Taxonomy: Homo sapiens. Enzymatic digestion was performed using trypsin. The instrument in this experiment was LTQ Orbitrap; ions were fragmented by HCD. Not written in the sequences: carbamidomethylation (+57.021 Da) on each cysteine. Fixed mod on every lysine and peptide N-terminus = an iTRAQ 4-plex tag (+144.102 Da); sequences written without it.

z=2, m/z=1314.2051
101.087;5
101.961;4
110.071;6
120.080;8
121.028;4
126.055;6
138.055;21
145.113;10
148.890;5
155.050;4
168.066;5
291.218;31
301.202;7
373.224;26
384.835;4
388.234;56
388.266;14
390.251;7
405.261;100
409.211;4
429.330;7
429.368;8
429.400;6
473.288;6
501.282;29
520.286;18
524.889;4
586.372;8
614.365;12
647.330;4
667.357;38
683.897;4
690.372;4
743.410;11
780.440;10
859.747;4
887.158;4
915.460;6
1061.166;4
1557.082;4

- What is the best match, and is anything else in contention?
  IDQLEGDHQLIQEALIFDNK, high

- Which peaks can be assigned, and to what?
  110.071 imm. H, 120.080 imm. F, 291.218 y1, 373.224 b2, 388.234 y2-17, 405.261 y2, 473.288 a3, 501.282 b3, 520.286 y3, 586.372 a4, 614.365 b4, 647.330 b10^2, 667.357 y4, 743.410 b5, 780.440 y5, 915.460 b7

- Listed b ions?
  b2, b3, b4, b5, b7 and b10.